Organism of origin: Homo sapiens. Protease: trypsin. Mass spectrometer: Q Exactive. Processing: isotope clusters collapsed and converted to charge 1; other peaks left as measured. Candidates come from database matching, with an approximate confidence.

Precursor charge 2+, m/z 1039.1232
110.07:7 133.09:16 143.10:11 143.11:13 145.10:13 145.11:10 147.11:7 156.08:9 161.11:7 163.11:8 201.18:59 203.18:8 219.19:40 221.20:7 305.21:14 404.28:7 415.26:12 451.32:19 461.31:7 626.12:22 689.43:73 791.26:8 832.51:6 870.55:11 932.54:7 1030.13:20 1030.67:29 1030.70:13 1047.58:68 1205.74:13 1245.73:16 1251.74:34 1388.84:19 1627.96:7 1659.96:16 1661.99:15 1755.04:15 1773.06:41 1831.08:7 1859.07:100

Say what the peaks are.
451.32 (y1+) | 1030.70 (y3+) | 1388.84 (y7+) | 461.31 (b1+) | 689.43 (b3+) | 932.54 (b6+) | 1047.58 (b7+) | 1030.13 (parent-H2O++) | 305.21 (whole tag)

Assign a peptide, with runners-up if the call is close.
(+304.21)-RLDGSVDFK(+304.21)K(+304.21)
Reliability: confident, 98%